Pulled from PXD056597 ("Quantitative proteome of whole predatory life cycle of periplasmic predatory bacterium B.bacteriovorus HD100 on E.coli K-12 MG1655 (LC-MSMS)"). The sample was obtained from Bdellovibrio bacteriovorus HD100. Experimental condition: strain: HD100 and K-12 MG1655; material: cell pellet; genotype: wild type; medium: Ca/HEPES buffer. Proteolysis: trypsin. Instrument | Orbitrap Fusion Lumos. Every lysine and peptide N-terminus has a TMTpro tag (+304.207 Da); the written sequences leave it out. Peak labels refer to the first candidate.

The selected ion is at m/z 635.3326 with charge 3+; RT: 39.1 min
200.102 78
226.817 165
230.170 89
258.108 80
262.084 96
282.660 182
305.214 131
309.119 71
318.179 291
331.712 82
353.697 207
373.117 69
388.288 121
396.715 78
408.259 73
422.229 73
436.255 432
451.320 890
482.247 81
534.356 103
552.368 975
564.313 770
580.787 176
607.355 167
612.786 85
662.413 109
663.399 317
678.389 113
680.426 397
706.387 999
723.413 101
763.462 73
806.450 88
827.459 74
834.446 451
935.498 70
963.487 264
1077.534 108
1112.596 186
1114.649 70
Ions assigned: 451.32 (y1 +K), 552.37 (y2 +T), 680.43 (y3 +Q), 827.46 (y4 +M(ox)), 436.26 (b1 +M), 564.31 (b2 +Q), 706.39 (b4 +AA), 834.45 (b5 +Q), 963.49 (b6 +E), 1077.53 (b7 +N), 534.36 (y2-H2O), 662.41 (y3-H2O), 663.40 (y3-NH3), 331.71 (y3-H2O^2), 763.46 (y4-CH4SO), 408.26 (a1), 607.36 (a3), 678.39 (a4), 806.45 (a5), 935.50 (a6), 200.10 (int. QA), 258.11 (int. QE), 262.08 (int. NM(ox)), 305.21 (whole tag)
Sequence: MQAAQENM(ox)QTK
Match confidence: secure
Modified residues: oxidation on M8; Calculated monoisotopic mass: 1902.9789 Da; Explained intensity: 77%; Cleavages seen: 9 of 10; From protein: Uncharacterized protein (Bd0161, Q6MRC7); Position in protein: 384-394; Species: Bdellovibrio bacteriovorus